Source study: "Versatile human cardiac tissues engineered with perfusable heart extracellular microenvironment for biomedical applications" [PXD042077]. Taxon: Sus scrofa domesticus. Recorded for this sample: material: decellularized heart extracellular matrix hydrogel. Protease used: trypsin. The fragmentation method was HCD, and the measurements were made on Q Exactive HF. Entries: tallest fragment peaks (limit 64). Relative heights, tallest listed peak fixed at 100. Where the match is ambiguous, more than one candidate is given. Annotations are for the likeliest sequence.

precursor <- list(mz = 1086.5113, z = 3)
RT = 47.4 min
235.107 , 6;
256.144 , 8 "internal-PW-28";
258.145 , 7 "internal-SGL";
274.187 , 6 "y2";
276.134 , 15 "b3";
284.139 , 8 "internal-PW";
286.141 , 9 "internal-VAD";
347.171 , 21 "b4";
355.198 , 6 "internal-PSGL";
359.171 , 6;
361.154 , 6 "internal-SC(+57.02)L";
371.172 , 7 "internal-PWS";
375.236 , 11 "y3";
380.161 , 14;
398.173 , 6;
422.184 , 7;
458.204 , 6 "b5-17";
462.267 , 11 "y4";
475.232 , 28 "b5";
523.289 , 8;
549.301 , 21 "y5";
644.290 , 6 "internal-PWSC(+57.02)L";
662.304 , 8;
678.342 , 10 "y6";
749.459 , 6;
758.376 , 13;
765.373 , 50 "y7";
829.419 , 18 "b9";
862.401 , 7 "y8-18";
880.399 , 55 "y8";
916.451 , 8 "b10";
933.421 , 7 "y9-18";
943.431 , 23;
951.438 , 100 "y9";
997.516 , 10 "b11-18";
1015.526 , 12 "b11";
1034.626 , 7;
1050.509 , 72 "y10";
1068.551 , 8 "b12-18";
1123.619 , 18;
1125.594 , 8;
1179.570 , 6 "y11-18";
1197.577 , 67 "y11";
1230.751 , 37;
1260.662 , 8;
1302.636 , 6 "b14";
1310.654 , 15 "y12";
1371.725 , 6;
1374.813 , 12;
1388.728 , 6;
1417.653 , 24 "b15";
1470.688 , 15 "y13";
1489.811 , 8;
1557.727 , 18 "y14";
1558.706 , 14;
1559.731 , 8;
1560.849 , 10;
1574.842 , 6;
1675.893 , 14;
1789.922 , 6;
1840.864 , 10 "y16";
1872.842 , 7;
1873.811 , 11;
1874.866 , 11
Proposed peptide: AGFAQPSGLSVASEDPWSC(+57.02)LFVADSESSTVR [99%]
Modifications: carbamidomethylation on C19
Formula: C141H213N37O50S
Intensity explained: 70%
Residues the ladder does not order: A1-F3, P6-L9, A12-E14, P16-W17, V30-R31